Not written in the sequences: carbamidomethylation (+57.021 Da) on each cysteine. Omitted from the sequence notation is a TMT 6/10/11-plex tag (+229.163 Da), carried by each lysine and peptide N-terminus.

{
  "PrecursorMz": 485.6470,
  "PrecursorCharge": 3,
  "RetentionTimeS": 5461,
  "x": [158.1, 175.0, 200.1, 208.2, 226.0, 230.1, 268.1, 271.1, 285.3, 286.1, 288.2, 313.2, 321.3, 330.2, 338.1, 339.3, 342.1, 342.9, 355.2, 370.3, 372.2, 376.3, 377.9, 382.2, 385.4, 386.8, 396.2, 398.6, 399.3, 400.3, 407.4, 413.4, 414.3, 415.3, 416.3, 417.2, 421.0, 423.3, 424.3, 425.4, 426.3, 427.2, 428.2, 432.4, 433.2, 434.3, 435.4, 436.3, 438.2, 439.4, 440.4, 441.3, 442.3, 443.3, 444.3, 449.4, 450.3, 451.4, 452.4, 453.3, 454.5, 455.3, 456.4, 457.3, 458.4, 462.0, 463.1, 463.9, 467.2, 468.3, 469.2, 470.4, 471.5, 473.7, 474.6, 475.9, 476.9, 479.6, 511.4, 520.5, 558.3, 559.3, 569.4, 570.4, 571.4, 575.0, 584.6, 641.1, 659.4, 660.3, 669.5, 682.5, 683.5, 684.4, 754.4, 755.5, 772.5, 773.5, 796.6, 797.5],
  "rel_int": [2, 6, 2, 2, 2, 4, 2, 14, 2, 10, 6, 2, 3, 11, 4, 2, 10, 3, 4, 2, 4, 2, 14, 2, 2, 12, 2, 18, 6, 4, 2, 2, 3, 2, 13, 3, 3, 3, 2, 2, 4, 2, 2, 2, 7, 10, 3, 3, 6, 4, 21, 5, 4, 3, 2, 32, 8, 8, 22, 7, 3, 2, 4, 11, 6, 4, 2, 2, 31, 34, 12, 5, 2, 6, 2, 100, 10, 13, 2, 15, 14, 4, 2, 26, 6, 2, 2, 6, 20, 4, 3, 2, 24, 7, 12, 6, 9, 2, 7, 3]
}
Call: INLLLTAAQLR
ID confidence: 0.99
Alternative assignments: n/a
Mods: only the fixed ones
Molecular formula: C63[13C]4H120N17[15N]O17
Theoretical neutral mass: 1453.9183 Da
Precursor error: +0.6 ppm
Explained intensity: 55%
Assignments: {"y1": 175.0, "y2": 288.2, "y3": 416.3, "y5": 558.3, "y6": 659.4, "y6++": 330.2, "y7": 772.5, "y7++": 386.8, "b2": 457.3, "b3": 570.4, "b4": 683.5, "b5": 796.6, "b5++": 398.6, "b6++": 449.4, "b8++": 520.5, "y7-H2O": 754.4, "y7-H2O++": 377.9, "y8-H2O++": 434.3, "b6-H2O++": 440.4, "b7-H2O++": 475.9, "prec-H2O+++": 479.6, "y3 M+1": 417.2, "y5 M+1": 559.3, "b3 M+1": 571.4, "y6 M+1": 660.3, "b4 M+1": 684.4, "y7 M+1": 773.5, "b5 M+1": 797.5}

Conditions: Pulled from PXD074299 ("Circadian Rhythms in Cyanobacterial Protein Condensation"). The analysed material came from Synechococcus elongatus PCC 7942 = FACHB-805. The sample: strain: PCC 7942; time: dusk; extract: insoluble pellet fraction. The protease here was trypsin. MS2 spectra: CID, acquired on Orbitrap Fusion Lumos. Expect fragment mass errors of up to 0.5 m/z.